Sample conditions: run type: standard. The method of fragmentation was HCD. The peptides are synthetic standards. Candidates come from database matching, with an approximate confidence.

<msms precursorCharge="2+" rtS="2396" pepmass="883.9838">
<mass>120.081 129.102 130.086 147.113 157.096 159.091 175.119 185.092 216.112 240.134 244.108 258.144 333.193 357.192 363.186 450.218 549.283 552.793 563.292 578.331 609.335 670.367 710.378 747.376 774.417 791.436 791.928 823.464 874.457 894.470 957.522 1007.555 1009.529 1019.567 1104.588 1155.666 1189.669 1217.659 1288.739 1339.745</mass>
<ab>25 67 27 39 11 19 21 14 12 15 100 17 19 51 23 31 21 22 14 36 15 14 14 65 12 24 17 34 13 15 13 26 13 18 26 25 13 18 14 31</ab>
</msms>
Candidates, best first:
#1 GWLAPSPGVKEQAIWK (90%)
Modified residues: none
Theoretical neutral mass: 1765.9515 Da
Mass error: +0.9 ppm
Share of listed intensity explained: 56%
Backbone bonds with an ion: 7 of 15
Neutral mass: 1765.953 Da
Residues the ladder does not order: G1-W2, P5-S6, P7-K10, E11-I14
Labelled peaks: y1-H2O (129.102) | y1-NH3 (130.086) | y1 (147.113) | internal GV (157.096) | immonium W (159.091) | internal PS (185.092) | a2 (216.112) | internal KE-H2O (240.134) | b2 (244.108) | internal KE (258.144) | y2 (333.193) | b3 (357.192) | b11-H2O(2+) (552.793) | y10(2+) (578.331) | y12(2+) (670.367) | y6 (774.417) | b11-H2O (1104.588) | y10 (1155.666) | y12 (1339.745)